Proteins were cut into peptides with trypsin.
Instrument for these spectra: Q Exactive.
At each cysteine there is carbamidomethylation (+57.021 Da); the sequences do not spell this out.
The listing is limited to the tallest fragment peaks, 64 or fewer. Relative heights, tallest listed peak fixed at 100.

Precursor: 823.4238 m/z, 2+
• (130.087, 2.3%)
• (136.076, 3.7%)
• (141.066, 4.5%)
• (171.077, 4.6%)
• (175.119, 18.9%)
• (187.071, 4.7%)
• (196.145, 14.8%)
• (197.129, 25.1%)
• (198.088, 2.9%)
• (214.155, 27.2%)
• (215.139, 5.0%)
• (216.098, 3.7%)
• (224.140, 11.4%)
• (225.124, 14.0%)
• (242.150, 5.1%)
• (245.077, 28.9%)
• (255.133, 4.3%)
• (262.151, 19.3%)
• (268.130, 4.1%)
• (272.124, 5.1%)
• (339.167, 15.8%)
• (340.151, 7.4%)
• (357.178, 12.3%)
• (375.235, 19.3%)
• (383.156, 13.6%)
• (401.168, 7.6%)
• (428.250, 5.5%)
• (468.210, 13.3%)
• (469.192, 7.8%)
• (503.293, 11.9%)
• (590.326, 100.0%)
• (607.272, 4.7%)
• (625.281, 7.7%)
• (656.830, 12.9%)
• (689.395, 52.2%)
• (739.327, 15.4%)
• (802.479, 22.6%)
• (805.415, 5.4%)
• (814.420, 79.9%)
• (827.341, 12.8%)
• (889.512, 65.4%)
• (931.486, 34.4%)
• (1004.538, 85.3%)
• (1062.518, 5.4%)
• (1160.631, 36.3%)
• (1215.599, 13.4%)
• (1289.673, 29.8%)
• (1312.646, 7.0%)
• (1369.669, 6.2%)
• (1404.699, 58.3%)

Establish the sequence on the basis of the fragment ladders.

The precursor at m/z 823.4238, charge 2+, has a neutral mass of 1644.833 Da.

y ions, from the C-terminus, starting at water plus a proton (19.018):
y1 175.119: +156.101 = R
y2 262.151: +87.032 = S
y3 375.235: +113.084 = L/I
y4 503.293: +128.058 = Q
y5 590.326: +87.033 = S
y6 689.395: +99.069 = V
y7 802.479: +113.084 = L/I
y8 889.512: +87.033 = S
y9 1004.538: +115.026 = D
y? 1160.631: +156.093 = possibly R, or G + V
y? 1289.673: +129.042 = E
y? 1404.699: +115.026 = D
Taking the last y ion from MH+ leaves 241.14 = possibly L/I + Q

Starting from a proton (1.007), the b series reads from the N-terminus:
b2 242.150: +241.143 = possibly L/I + Q
b3 357.178: +115.028 = D

Combined: [241.143]DE[156.093]DSLVSQLSR. These steps give only the mass of each gap. L stands for leucine or isoleucine, which have the same mass.

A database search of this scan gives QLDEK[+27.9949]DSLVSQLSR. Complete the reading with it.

Gap 241.143 -> QL (241.143)
Gap 156.093 -> K[+27.9949] (156.090)
The whole peptide comes to 1644.832 Da, against 1644.833 measured.

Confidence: high, 90%
Fragment ions: y1 = 175.119 | int(SQ-18) = 198.088 | a2 = 214.155 | int(SQ) = 216.098 | b2-18 = 224.140 | b2-17 = 225.124 | b2 = 242.150 | int(DE) = 245.077 | y2 = 262.151 | int(K[+27.9949]D) = 272.124 | b3-18 = 339.167 | b3-17 = 340.151 | b3 = 357.178 | y3 = 375.235 | int(DEK[+27.9949]-18) = 383.156 | int(DEK[+27.9949]) = 401.168 | int(LVSQ) = 428.250 | b4-18 = 468.210 | b4-17 = 469.192 | y4 = 503.293 | y5 = 590.326 | b5-17 = 625.281 | y6 = 689.395 | b6-18 = 739.327 | y7 = 802.479 | parent-18^2+ = 814.420 | b7-17 = 827.341 | y8 = 889.512 | y9 = 1004.538 | y10 = 1160.631 | y11 = 1289.673 | y12 = 1404.699